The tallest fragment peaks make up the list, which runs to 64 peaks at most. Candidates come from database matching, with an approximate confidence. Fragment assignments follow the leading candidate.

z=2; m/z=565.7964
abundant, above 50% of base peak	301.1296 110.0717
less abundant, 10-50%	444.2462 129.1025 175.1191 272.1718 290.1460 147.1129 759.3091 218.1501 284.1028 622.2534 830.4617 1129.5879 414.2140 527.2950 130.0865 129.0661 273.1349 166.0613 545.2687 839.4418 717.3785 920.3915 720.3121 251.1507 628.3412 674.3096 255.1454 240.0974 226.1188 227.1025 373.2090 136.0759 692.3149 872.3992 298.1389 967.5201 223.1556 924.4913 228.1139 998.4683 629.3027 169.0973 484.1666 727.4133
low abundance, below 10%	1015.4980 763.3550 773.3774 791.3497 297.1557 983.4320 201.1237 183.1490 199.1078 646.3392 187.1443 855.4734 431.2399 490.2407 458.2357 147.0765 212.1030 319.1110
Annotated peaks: imm(H) (110.0717), y1-18 (129.1025), y1-17 (130.0865), imm(Y) (136.0759), y1 (147.1129), y2-17 (201.1237), y2 (218.1501), a2 (273.1349), internal PEA (298.1389), b2 (301.1296), b3 (414.2140), y4 (444.2462), y6 (646.3392), y7 (717.3785), y8 (830.4617), y9 (967.5201)
Best candidate: YHLATTPEAK
Assignment confidence: 99%
Monoisotopic mass: 1129.5768 Da | Mass error: +1.3 ppm | Bond coverage: 7 of 9 | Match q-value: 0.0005 | From protein: 28S ribosomal protein S7, mitochondrial (LOC118264212, A0A2H1VLV9) | Stretches of unproven order: P7-E8

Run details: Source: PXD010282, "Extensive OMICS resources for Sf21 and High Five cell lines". Species in the dataset: Spodoptera frugiperda and Trichoplusia ni. Proteins were cut into peptides with trypsin. The peak lists were processed by MaxQuant, which moves fragments of known charge to their 1+ m/z.